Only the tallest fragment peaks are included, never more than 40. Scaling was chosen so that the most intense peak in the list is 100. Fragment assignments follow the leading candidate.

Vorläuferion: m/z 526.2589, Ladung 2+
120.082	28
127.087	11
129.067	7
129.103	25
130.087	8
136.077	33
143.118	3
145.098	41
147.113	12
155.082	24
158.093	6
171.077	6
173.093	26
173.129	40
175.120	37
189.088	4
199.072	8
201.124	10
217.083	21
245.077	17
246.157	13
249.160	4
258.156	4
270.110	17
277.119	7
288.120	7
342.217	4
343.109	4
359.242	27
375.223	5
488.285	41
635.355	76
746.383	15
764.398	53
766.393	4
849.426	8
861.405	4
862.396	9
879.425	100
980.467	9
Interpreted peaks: immonium F (120.08), a2 (145.10), b2-18 (155.08), y1-17 (158.09), b2 (173.09), y1 (175.12), int. TD-28 (189.09), int. TD-18 (199.07), int. TD (217.08), int. DE (245.08), y2 (246.16), b3-18 (270.11), int. EF (277.12), b3 (288.12), y3-17 (342.22), y3 (359.24), y4 (488.29), y5 (635.36), y6-18 (746.38), y6 (764.40), y7-17 (862.40), y7 (879.43), y8 (980.47)
Peptide call: ATDEFELAR (99%)
Monoisotopic mass: 1050.4982 Da
Intensity explained: 76%
Bonds covered: 8 of 8
Measured neutral mass: 1050.503 Da
Residues whose order the peaks leave open: none

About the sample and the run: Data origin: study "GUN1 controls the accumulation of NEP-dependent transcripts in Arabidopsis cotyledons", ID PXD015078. The sample was obtained from Arabidopsis thaliana. Sample conditions: strain: Col-0; genotype: wild type; material: seedlings (cotyledons); treatment: none (no lincomycin); time: 6 days after sowing; extract: soluble protein fraction. The protease here was trypsin. Recorded on Q Exactive.